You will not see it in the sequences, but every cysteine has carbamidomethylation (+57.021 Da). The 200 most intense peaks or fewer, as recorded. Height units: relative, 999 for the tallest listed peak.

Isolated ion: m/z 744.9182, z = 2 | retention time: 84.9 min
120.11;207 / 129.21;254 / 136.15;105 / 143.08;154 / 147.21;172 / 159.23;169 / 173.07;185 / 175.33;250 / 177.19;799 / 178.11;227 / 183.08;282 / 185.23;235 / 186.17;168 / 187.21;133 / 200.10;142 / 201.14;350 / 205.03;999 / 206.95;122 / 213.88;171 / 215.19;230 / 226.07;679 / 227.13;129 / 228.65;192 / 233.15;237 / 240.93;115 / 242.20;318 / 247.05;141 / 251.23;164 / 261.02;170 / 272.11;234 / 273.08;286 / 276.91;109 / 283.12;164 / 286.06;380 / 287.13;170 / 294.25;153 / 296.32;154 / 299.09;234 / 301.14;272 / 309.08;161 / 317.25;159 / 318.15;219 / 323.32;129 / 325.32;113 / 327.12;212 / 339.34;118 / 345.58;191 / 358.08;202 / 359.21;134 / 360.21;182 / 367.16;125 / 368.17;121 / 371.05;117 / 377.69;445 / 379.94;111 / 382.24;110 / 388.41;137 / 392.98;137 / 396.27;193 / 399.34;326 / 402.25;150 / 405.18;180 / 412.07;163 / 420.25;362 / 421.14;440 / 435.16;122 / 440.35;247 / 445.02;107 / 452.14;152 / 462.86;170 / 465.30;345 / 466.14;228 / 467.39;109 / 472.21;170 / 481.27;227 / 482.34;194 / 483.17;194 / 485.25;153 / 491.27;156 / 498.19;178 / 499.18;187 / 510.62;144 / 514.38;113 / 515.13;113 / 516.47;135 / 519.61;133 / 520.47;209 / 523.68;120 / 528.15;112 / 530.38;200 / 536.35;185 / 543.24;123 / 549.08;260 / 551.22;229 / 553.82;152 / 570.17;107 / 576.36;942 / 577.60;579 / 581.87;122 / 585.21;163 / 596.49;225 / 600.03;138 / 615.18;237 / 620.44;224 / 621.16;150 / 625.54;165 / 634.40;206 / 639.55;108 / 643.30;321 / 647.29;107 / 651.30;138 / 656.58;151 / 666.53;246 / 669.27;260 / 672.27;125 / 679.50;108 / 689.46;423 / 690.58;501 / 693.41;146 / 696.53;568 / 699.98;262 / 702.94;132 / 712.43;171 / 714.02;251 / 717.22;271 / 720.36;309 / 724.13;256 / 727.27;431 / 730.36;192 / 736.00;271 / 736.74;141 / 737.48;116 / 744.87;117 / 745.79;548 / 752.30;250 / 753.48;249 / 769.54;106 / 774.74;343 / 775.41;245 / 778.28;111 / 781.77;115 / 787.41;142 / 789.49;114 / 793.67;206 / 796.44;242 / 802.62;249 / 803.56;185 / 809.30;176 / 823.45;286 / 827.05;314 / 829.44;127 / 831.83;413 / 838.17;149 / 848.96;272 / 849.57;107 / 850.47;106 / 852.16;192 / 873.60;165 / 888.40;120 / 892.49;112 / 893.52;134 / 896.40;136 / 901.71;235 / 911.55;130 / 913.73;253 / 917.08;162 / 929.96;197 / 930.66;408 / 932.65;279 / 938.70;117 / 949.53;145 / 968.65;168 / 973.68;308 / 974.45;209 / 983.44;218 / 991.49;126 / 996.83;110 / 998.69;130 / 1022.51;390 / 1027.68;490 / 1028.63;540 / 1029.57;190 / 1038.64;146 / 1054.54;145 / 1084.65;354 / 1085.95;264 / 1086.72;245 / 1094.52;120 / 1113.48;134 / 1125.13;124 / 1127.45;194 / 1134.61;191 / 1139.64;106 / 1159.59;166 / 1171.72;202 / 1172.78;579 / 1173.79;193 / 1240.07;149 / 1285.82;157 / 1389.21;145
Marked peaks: y1 at 147.21 | y4 at 420.25 | y6 at 576.36 | y7 at 689.46 | y8 at 802.62 | y9 at 930.66 | y10 at 1027.68 | y11 at 1084.65 | y12 at 1171.72 | b2 at 205.03 | b3 at 318.15 | b4 at 405.18 | a2 at 177.19 | parent-18(2+) at 736.00 | imm. F at 120.11
Best hit: GFLSGPQILGVMAAK
Confidence: 0.99
Alternative assignments: n/a
PTMs: none | Theoretical neutral mass: 1487.8170 Da | Error: +3.2 ppm | Share of listed intensity explained: 14% | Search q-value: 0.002 | Precursor neutral mass: 1487.822 Da | Stretches of unproven order: G1-F2, G10-V11, M12-A14

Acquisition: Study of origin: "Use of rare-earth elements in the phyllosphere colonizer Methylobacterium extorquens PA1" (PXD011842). The sample was obtained from Methylorubrum extorquens PA1. Peptides were generated by digestion with trypsin. Instrument: Orbitrap Fusion; fragmentation: HCD. Fragment m/z values are accurate only to about 0.5.